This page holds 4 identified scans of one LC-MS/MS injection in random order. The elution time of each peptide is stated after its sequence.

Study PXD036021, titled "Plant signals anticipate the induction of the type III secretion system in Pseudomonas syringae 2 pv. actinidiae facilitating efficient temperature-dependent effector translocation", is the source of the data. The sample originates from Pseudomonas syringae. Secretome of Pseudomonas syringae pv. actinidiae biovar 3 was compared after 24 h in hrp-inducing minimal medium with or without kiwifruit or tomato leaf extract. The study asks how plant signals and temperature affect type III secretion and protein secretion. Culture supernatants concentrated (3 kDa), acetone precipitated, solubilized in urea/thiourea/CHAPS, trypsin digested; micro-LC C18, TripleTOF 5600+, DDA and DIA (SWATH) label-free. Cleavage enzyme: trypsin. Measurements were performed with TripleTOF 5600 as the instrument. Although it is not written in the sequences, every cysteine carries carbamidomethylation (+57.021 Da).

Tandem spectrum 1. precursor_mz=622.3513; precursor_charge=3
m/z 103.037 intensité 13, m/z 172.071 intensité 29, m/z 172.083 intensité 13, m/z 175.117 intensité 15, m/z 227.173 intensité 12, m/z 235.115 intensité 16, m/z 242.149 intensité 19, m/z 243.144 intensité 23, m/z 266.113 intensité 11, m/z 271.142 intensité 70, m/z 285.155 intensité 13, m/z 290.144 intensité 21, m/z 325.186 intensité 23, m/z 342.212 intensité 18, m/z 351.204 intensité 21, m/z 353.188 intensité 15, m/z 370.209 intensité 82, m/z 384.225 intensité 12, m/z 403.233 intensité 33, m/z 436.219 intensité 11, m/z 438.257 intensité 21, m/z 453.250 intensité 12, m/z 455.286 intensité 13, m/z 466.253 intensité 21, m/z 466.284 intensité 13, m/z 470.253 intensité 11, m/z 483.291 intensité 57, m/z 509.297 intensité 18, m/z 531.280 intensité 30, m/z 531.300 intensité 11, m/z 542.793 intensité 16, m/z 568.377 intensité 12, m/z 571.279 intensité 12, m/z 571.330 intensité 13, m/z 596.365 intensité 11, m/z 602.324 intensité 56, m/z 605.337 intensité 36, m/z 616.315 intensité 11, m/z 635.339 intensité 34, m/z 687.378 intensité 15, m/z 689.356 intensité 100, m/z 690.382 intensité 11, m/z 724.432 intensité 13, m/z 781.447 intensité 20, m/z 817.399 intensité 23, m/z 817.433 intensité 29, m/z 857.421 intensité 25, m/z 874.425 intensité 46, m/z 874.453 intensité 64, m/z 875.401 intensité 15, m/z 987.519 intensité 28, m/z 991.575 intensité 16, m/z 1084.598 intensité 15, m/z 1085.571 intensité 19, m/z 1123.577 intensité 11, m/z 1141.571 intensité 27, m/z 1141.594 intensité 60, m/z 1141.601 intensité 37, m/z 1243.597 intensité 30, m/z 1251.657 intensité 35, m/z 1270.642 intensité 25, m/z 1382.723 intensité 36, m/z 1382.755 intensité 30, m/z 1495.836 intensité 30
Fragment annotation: 689.356 y(6) | 370.209 b(4) | 271.142 b(3) | 1141.594 y(11) | 483.291 b(5) | 602.324 y(5) | 874.425 y(8) | 1382.723 y(13) | 1251.657 y(12)-H2O | 635.339 y(12)^2 | 403.233 y(3) | 531.280 y(4) | 1495.836 y(14) | 172.071 b(2) | 987.519 y(9) | 857.421 y(8)-NH3 | 243.144 a(3) | 325.186 internal GPIG | 290.144 y(2) | 781.447 b(8) | 242.149 internal IQ | 342.212 a(4) | 542.793 y(10)^2 | 991.575 b(10) | 353.188 b(4)-NH3 | 175.117 y(1) | 724.432 b(7) | 227.173 internal II | 568.377 a(6) | 596.365 b(6) | 1123.577 y(11)-H2O
Candidate sequences:
* GNVVIIQGPIGQSAQIDR (very likely)
Recorded at 13.3 min

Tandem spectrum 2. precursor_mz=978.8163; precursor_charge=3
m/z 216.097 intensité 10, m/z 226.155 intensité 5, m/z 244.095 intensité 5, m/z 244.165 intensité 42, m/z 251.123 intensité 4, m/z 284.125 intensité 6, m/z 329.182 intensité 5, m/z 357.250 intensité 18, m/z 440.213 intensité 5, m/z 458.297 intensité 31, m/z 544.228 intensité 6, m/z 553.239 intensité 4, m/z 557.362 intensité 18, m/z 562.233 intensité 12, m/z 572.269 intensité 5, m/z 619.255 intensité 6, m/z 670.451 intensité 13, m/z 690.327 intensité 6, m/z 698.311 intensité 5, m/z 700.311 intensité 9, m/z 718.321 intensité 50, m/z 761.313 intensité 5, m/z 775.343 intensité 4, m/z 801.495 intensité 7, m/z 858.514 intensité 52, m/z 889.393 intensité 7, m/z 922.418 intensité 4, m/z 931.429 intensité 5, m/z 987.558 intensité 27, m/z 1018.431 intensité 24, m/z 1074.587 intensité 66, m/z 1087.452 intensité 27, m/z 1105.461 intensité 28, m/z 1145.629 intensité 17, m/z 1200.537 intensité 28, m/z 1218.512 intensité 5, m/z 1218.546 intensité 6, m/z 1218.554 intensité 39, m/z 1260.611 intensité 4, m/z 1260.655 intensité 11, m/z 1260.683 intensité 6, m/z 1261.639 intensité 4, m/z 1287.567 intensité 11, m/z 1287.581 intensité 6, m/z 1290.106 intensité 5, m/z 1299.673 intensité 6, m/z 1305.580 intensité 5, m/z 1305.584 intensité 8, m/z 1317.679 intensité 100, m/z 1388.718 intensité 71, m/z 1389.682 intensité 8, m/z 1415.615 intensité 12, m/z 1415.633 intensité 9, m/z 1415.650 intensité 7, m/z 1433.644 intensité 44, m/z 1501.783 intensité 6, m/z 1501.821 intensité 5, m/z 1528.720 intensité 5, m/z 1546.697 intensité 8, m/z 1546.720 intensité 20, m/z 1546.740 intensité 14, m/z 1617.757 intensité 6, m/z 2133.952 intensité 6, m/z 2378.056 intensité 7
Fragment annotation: 1317.679 y(13) | 1388.718 y(14) | 1074.587 y(10) | 858.514 y(8) | 718.321 b(7) | 1433.644 b(14) | 244.165 y(2) | 458.297 y(4) | 1200.537 b(12)-H2O | 1105.461 b(11) | 987.558 y(9) | 1087.452 b(11)-H2O | 1018.431 b(10) | 1546.720 b(15) | 357.250 y(3) | 557.362 y(5) | 1145.629 y(11) | 670.451 y(6) | 562.233 b(5) | 1260.655 y(12) | 1287.567 b(13)-H2O | 216.097 internal SQ | 1415.633 b(14)-H2O | 700.311 b(7)-H2O | 801.495 y(7) | 889.393 b(9) | 2378.056 b(24) | 1617.757 b(16) | 544.228 b(5)-H2O | 284.125 internal GPE | 2133.952 b(22) | 619.255 b(6) | 690.327 a(7) | 1501.783 y(15) | 1218.546 b(12) | 1299.673 y(13)-H2O | 329.182 internal ISQ | 1305.580 b(13) | 226.155 y(2)-H2O | 244.095 internal NE | 440.213 internal PEGVG | 1528.720 b(15)-H2O | 775.343 b(8) | 251.123 a(2)
Candidate sequences:
* FMGPEGVGNESISQIAGDASEGMLVTLPK (near certain)
Recorded at 19.7 min

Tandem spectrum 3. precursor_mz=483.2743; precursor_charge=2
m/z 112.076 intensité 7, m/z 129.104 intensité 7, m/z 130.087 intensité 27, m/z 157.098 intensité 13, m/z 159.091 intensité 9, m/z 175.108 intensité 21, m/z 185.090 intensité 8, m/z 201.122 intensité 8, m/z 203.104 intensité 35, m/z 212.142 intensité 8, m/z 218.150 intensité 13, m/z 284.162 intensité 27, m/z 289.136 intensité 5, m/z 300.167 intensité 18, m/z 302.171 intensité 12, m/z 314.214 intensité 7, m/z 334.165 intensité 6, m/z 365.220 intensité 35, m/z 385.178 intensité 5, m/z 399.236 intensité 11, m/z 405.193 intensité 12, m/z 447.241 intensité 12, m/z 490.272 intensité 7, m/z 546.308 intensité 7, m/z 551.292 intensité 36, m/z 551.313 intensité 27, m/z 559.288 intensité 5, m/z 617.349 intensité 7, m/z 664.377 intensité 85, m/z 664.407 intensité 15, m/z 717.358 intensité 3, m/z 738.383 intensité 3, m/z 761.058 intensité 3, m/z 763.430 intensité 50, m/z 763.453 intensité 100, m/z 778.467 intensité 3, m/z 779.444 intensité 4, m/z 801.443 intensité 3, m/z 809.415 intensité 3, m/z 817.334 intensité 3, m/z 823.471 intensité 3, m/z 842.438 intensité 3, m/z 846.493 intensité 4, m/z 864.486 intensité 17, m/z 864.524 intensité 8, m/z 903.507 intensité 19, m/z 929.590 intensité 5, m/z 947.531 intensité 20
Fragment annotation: 763.453 y(6) | 664.377 y(5) | 551.292 y(4) | 203.104 b(2) | 365.220 y(3) | 130.087 y(1)-NH3 | 284.162 b(3)-H2O | 175.108 a(2) | 864.486 y(7) | 218.150 y(2) | 405.193 internal WFA | 302.171 b(3) | 447.241 internal LWF | 399.236 internal VLW | 159.091 imm W | 185.090 b(2)-H2O | 201.122 y(2)-NH3 | 546.308 internal VLWF | 846.493 y(7)-H2O | 801.443 b(7)-H2O
Candidate sequences:
* TTVLWFAK (near certain)
Recorded at 14.3 min

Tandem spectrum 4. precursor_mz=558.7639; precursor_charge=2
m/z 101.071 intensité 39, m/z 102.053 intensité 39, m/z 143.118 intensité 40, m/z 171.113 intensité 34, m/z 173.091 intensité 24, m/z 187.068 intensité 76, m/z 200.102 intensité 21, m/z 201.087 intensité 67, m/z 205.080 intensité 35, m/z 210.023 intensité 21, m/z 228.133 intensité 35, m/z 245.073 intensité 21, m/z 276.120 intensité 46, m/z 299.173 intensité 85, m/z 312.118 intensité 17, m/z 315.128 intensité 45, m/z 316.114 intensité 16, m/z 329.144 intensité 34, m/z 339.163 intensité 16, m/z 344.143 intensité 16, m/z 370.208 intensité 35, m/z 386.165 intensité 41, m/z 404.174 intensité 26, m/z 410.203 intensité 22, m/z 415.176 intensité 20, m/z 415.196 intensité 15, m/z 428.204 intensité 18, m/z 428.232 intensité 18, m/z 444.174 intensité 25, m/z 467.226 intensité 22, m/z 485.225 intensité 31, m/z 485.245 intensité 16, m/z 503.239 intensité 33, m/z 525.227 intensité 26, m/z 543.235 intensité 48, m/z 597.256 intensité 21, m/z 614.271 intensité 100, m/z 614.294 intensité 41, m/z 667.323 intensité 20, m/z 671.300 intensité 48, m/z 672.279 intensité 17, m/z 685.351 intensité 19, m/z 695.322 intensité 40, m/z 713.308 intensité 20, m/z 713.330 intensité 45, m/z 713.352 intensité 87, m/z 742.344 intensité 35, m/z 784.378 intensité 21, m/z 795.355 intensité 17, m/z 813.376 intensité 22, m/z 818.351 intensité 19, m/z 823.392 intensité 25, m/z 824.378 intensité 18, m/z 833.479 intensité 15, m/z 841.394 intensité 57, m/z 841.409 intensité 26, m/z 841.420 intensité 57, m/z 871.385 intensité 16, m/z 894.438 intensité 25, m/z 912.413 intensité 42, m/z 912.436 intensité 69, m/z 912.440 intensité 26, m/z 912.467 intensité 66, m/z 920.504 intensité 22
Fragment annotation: 614.271 b(6) | 713.352 b(7) | 299.173 b(3) | 187.068 y(2)-H2O | 201.087 internal AE | 276.120 y(3) | 315.128 internal QAD | 386.165 y(4)-H2O | 695.322 b(7)-H2O | 143.118 a(2) | 101.071 imm Q | 205.080 y(2) | 370.208 b(4) | 228.133 internal VQ | 329.144 internal QAE | 171.113 b(2) | 503.239 y(5) | 404.174 y(4) | 912.440 b(9) | 841.409 b(8) | 823.392 b(8)-H2O | 444.174 internal QADE | 894.438 b(9)-H2O | 173.091 internal AE-CO | 467.226 b(5)-H2O | 597.256 b(6)-NH3 | 200.102 internal QA | 685.351 a(7) | 818.351 y(8) | 824.378 b(8)-NH3 | 344.143 internal DEV | 316.114 internal ADE | 485.245 b(5)
Candidate sequences:
* GLQADEVQAEG (near certain)
Recorded at 8.8 min